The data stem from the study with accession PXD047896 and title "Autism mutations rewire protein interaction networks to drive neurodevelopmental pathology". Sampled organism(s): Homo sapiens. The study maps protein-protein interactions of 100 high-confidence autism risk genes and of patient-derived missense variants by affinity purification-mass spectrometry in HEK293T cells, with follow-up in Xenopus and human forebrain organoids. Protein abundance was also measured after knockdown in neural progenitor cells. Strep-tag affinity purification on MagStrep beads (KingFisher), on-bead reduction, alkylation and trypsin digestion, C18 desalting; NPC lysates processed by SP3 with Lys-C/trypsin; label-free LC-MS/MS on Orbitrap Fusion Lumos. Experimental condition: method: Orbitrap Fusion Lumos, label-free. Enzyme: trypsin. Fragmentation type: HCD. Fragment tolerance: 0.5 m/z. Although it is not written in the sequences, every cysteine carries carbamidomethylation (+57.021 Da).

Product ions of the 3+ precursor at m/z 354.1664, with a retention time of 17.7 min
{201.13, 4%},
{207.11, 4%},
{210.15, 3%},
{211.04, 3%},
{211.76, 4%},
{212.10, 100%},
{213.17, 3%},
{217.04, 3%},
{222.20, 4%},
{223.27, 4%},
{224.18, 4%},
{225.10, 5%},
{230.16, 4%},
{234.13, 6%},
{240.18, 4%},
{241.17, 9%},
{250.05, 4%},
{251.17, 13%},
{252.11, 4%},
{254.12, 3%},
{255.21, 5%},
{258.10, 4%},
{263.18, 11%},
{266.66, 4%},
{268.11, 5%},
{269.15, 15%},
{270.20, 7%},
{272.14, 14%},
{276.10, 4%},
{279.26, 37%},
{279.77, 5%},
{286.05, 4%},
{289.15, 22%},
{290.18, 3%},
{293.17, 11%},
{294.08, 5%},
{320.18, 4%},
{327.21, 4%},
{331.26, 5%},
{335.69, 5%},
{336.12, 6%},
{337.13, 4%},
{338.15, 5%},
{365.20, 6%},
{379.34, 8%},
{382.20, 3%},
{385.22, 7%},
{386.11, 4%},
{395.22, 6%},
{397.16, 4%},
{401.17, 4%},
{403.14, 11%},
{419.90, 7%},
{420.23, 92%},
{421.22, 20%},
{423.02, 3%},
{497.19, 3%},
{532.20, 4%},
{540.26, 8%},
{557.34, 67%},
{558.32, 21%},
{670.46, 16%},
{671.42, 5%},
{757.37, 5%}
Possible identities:
- DTSSLHMNR 99%
PTMs: none
Elemental formula: C41H69N15O16S
Intensity explained: 46%
Bond coverage: 6 of 8
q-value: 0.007
Protein: Protein phosphatase 1 regulatory subunit 3F (PPP1R3F, Q6ZSY5)
Order not shown by the fragments: D1-T2, N8-R9
Peak annotations: 289.15 = y2, 420.23 = y3, 557.34 = y4, 279.26 = y4++, 670.46 = y5, 757.37 = y6, 217.04 = b2, 272.14 = y2-NH3, 403.14 = y3-NH3, 421.22 = y3 13C, 558.32 = y4 13C, 671.42 = y5 13C